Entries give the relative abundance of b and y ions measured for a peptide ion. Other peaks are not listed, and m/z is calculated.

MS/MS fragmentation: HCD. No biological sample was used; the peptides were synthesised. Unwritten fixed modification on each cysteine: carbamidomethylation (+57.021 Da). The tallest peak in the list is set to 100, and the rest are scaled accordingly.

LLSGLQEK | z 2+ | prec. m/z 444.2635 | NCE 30
147.113 7 y1+
227.175 15 b2+
276.155 4 y2+
404.214 6 y3+
517.298 3 y4+
574.320 10 y5+
661.352 100 y6+
774.436 24 y7+

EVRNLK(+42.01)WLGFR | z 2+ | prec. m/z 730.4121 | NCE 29
175.119 20 y1+
229.118 5 b2+
322.187 2 y2+
379.209 12 y3+
385.219 8 b3+
492.293 7 y4+
499.262 2 b4+
569.822 1 b9++
612.346 2 b5+
616.357 5 y9++
665.891 100 y10++
678.372 13 y5+
782.452 10 b6+
848.478 10 y6+
961.562 6 y7+
968.531 9 b7+
1075.605 13 y8+
1081.615 8 b8+
1138.637 4 b9+
1285.705 7 b10+

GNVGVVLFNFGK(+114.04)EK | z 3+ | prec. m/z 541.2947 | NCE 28
147.113 14 y1+
172.072 100 b2+
271.140 19 b3+
276.155 6 y2+
328.162 7 b4+
361.695 6 y5++
418.717 6 y6++
492.251 29 y7++
518.293 18 y3+
548.793 28 y8++
575.315 73 y4+
598.327 37 y9++
639.382 5 b7+
647.861 12 y10++
676.372 47 y11++
722.383 60 y5+
725.906 18 y12++
738.386 6 b13++
836.426 73 y6+
983.495 90 y7+
1096.579 50 y8+
1195.647 7 y9+

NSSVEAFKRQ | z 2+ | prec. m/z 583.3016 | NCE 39
147.076 42 y1+
202.082 60 b2+
289.114 9 b3+
303.178 21 y2+
389.714 11 y6++
431.272 20 y3+
439.248 7 y7++
482.764 6 y8++
578.341 29 y4+
649.378 66 y5+
778.421 100 y6+
877.489 40 y7+
964.521 37 y8+
1051.553 7 y9+

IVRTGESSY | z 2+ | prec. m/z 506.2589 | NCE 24
182.081 91 y1+
213.160 17 b2+
269.113 53 y2+
328.690 2 b6++
356.145 13 y3+
369.261 17 b3+
372.206 5 b7++
415.722 25 b8++
470.309 3 b4+
485.188 2 y4+
527.330 4 b5+
542.209 1 y5+
643.257 11 y6+
656.373 34 b6+
743.405 56 b7+
799.358 43 y7+
830.437 100 b8+
898.427 10 y8+

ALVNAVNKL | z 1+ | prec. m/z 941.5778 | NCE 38
185.128 100 b2+
260.197 36 y2+
284.197 34 b3+
374.240 30 y3+
398.240 51 b4+
469.277 88 b5+
473.308 10 y4+
568.345 9 b6+

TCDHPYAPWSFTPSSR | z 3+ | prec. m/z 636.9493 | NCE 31
175.119 6 y1+
223.622 17 y4++
262.086 2 b2+
262.151 2 y2+
274.145 6 y5++
349.183 3 y3+
387.647 2 b6++
423.166 10 b7++
446.236 100 y4+
471.692 17 b8++
514.171 19 b4+
532.762 7 y9++
547.283 43 y5+
564.732 4 b9++
611.224 3 b5+
694.352 43 y6+
774.288 12 b6+
781.384 76 y7+
845.325 79 b7+
942.377 6 b8+
967.463 20 y8+
1064.516 3 y9+
1128.457 11 b9+
1215.489 6 b10+

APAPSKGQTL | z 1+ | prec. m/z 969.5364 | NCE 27
169.097 3 b2+
424.219 3 b5+
546.325 12 y5+
552.314 34 b6+
609.336 10 b7+
730.409 100 y7+
737.394 28 b8+
801.446 26 y8+
838.442 25 b9+
898.499 12 y9+

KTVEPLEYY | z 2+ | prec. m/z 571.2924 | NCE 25
182.081 62 y1+
329.218 3 b3+
334.703 1 b6++
345.145 57 y2+
399.224 5 b7++
458.261 20 b4+
474.187 2 y3+
480.755 3 b8++
555.314 3 b5+
668.398 15 b6+
684.324 15 y5+
797.440 100 b7+
813.367 1 y6+
960.504 54 b8+

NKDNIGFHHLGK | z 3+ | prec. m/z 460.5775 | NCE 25
147.113 26 y1+
204.134 19 y2+
227.642 3 y4++
243.145 6 b2+
296.172 16 y5++
317.218 13 y3+
358.172 6 b3+
369.706 6 y6++
398.217 16 y7++
454.277 29 y4+
454.759 10 y8++
463.728 13 b8++
472.215 19 b4+
511.780 16 y9++
532.257 39 b9++
569.294 100 y10++
585.299 6 b5+
588.799 13 b10++
591.336 19 y5+
617.310 32 b11++
633.341 26 y11++
642.321 10 b6+
738.405 10 y6+
789.389 6 b7+
795.426 23 y7+
926.448 3 b8+

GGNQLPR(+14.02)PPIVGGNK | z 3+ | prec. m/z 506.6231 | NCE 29
115.050 3 b2+
147.113 2 y1+
229.093 4 b3+
261.156 2 y2+
357.152 3 b4+
375.199 4 y4+
391.232 2 y8++
470.236 2 b5+
474.267 4 y5+
476.290 3 y9++
524.817 100 y10++
581.359 28 y11++
645.388 11 y12++
702.410 4 y13++
781.457 6 y8+